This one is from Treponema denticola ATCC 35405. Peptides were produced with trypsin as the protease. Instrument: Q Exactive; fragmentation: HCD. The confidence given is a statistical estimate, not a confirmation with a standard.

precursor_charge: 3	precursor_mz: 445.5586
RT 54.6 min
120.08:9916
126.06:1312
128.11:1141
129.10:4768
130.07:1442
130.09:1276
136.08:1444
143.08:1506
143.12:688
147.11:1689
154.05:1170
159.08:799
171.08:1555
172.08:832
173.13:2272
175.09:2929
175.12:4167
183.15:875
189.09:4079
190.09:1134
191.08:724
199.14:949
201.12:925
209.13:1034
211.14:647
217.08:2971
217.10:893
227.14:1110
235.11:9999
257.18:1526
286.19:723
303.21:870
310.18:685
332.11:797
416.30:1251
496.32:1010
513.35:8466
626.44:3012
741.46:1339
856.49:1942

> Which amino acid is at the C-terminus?
R = arginine.

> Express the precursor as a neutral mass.
The expression (m/z − 1.00728) × 3 evaluates to 1333.654 Da.

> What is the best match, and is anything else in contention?
DFSEDDLPLKR (confidence 0.99)

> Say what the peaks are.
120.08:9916 immonium F
126.06:1312 ?
128.11:1141 ?
129.10:4768 ?
130.07:1442 ?
130.09:1276 ?
136.08:1444 ?
143.08:1506 ?
143.12:688 ?
147.11:1689 ?
154.05:1170 ?
159.08:799 ?
171.08:1555 ?
172.08:832 ?
173.13:2272 ?
175.09:2929 ?
175.12:4167 y1
183.15:875 internal LP-CO
189.09:4079 internal SE-CO
190.09:1134 ?
191.08:724 ?
199.14:949 ?
201.12:925 ?
209.13:1034 ?
211.14:647 internal LP
217.08:2971 internal SE
217.10:893 ?
227.14:1110 ?
235.11:9999 a2
257.18:1526 y4++
286.19:723 y2-NH3
303.21:870 y2
310.18:685 ?
332.11:797 internal SED
416.30:1251 y3
496.32:1010 y4-NH3
513.35:8466 y4
626.44:3012 y5
741.46:1339 y6
856.49:1942 y7

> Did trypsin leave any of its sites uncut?
1, after K10.

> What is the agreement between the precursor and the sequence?
+1.9 ppm, based on a calculated m/z of 445.5577.